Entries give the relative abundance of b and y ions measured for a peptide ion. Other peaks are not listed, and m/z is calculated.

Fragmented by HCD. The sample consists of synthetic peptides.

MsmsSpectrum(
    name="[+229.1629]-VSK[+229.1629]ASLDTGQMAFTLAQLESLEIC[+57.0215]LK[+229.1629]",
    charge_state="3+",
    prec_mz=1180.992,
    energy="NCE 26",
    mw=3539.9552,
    msms=[
    (376.276,20,"y1"),
    (489.360,13,"y2"),
    (580.358,13,"b7++"),
    (649.390,47,"y3"),
    (762.474,33,"y4"),
    (788.942,13,"b11++"),
    (824.461,33,"b12++"),
    (891.517,53,"y5"),
    (897.995,47,"b13++"),
    (948.519,60,"b14++"),
    (1004.601,33,"y6"),
    (1005.061,53,"b15++"),
    (1040.579,93,"b16++"),
    (1091.633,47,"y7"),
    (1104.609,100,"b17++"),
    (1161.151,93,"b18++"),
    (1220.676,73,"y8"),
    (1225.672,80,"b19++"),
    (1269.188,47,"b20++"),
    (1325.730,33,"b21++"),
    (1333.760,40,"y9"),
    (1390.251,73,"b22++"),
    (1446.793,47,"b23++"),
    (1461.818,40,"y10"),
    (1526.809,20,"b24++"),
    (1532.856,33,"y11"),
    (1583.351,20,"b25++"),
    (1645.940,7,"y12"),
    (1746.987,13,"y13")
]
)

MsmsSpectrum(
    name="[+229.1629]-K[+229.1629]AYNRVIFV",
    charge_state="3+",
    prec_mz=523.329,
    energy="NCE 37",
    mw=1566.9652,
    msms=[
    (118.086,32,"y1"),
    (265.155,100,"y2"),
    (294.218,35,"b1++"),
    (329.736,48,"b2++"),
    (411.268,61,"b3++"),
    (468.289,58,"b4++"),
    (546.340,32,"b5++"),
    (595.874,32,"b6++"),
    (652.416,35,"b7++"),
    (981.552,29,"y8")
]
)

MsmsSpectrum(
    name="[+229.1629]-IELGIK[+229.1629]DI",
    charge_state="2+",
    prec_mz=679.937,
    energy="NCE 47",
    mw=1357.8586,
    msms=[
    (343.254,59,"b1"),
    (472.297,100,"b2"),
    (556.876,2,"b6++"),
    (585.381,26,"b3"),
    (604.387,27,"y3"),
    (614.389,6,"b7++"),
    (642.402,59,"b4"),
    (717.471,4,"y4"),
    (755.486,11,"b5"),
    (774.492,18,"y5"),
    (887.576,7,"y6"),
    (1016.619,7,"y7")
]
)

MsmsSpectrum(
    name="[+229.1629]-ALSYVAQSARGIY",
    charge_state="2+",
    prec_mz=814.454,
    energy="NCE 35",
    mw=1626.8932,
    msms=[
    (182.081,9,"y1"),
    (301.207,100,"b1"),
    (414.291,65,"b2"),
    (501.323,46,"b3"),
    (508.288,7,"y4"),
    (579.325,13,"y5"),
    (638.864,36,"b10++"),
    (664.387,51,"b4"),
    (666.357,13,"y6"),
    (667.375,14,"b11++"),
    (723.917,24,"b12++"),
    (763.455,62,"b5"),
    (794.416,14,"y7"),
    (834.492,40,"b6"),
    (865.453,41,"y8"),
    (962.551,17,"b7"),
    (964.521,20,"y9"),
    (1049.583,12,"b8"),
    (1127.584,20,"y10"),
    (1214.616,40,"y11"),
    (1327.700,31,"y12")
]
)

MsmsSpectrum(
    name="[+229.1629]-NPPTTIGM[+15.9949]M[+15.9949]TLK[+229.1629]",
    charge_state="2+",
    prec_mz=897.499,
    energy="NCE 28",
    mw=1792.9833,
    msms=[
    (344.213,100,"b1"),
    (376.276,23,"y1"),
    (441.266,12,"b2"),
    (489.360,7,"y2"),
    (590.407,5,"y3"),
    (639.366,5,"b4"),
    (677.370,2,"y10++"),
    (725.896,81,"y11++"),
    (737.443,3,"y4"),
    (740.414,6,"b5"),
    (853.498,12,"b6"),
    (910.520,2,"b7"),
    (941.500,6,"y6"),
    (1054.584,1,"y7"),
    (1155.631,1,"y8"),
    (1353.732,2,"y10"),
    (1418.722,1,"b11"),
    (1450.785,8,"y11")
]
)

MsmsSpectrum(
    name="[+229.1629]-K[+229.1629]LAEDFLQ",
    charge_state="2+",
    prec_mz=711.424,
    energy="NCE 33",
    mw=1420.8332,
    msms=[
    (147.076,22,"y1"),
    (260.160,10,"y2"),
    (450.800,9,"b4++"),
    (508.313,100,"b5++"),
    (581.847,55,"b6++"),
    (587.428,3,"b1"),
    (638.389,35,"b7++"),
    (900.592,1,"b4"),
    (1015.619,4,"b5"),
    (1162.687,4,"b6"),
    (1275.771,3,"b7")
]
)

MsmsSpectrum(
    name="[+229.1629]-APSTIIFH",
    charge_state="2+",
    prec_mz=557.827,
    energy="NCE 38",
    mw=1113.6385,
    msms=[
    (156.077,100,"y1"),
    (301.207,26,"b1"),
    (303.145,30,"y2"),
    (398.260,1,"b2"),
    (416.229,3,"y3"),
    (485.292,4,"b3"),
    (586.340,50,"b4"),
    (699.424,57,"b5"),
    (812.508,23,"b6")
]
)

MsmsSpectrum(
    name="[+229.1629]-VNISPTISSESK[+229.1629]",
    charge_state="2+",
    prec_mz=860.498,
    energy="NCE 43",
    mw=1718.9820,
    msms=[
    (329.239,58,"b1"),
    (376.276,21,"y1"),
    (443.282,100,"b2"),
    (463.308,29,"y2"),
    (556.366,23,"b3"),
    (592.350,7,"y3"),
    (643.398,21,"b4"),
    (679.382,10,"y4"),
    (766.414,16,"y5"),
    (841.498,6,"b6"),
    (879.498,4,"y6"),
    (954.582,1,"b7"),
    (980.546,2,"y7"),
    (1041.614,1,"b8"),
    (1077.599,11,"y8"),
    (1164.631,6,"y9"),
    (1277.715,1,"y10"),
    (1391.758,1,"y11")
]
)

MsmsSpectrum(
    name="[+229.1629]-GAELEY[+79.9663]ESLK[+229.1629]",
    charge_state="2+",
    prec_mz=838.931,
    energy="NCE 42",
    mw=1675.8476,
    msms=[
    (287.192,35,"b1"),
    (358.229,41,"b2"),
    (376.276,71,"y1"),
    (487.271,100,"b3"),
    (489.360,21,"y2"),
    (576.392,31,"y3"),
    (600.355,36,"b4"),
    (705.434,12,"y4"),
    (729.398,54,"b5"),
    (948.464,6,"y5"),
    (972.428,12,"b6"),
    (1077.507,3,"y6"),
    (1101.470,12,"b7"),
    (1188.502,4,"b8"),
    (1190.591,4,"y7")
]
)